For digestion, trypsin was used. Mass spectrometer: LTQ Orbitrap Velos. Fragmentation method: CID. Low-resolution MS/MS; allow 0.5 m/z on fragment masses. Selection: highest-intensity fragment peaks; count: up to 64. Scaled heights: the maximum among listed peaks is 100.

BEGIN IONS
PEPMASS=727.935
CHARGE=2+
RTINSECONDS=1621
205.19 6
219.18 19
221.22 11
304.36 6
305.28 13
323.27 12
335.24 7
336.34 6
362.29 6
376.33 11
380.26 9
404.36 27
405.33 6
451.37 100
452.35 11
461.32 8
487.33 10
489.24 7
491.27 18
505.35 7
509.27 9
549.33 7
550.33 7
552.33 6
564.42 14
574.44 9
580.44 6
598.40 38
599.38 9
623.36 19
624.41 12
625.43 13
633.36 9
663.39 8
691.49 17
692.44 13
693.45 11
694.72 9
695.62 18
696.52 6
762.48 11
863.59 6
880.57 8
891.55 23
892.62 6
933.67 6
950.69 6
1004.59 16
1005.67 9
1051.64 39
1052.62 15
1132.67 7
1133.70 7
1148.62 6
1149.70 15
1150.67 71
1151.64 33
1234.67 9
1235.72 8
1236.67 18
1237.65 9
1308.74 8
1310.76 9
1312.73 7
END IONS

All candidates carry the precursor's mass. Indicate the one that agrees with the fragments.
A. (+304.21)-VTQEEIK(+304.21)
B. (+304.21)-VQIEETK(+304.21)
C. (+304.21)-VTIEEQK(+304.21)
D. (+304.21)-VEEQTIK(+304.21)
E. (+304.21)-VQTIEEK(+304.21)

A. Looking at matched b and y ions, we get 11 for A, 6 for B, 6 for C, 7 for D and 6 for E.

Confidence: confident, 99%
Assignments: 451.37 y1 | 1051.64 y6 | 404.36 b1 | 891.55 b5 | 1004.59 b6 | 1052.62 y6 M+1 | 564.42 y2 | 452.35 y1 M+1 | 376.33 a1 | 693.45 y3 | 762.48 b4 | 487.33 b2-H2O | 1005.67 b6 M+1 | 633.36 b3 | 505.35 b2 | 933.67 y5-NH3 | 405.33 b1 M+1 | 892.62 b5 M+1 | 950.69 y5 | 863.59 a5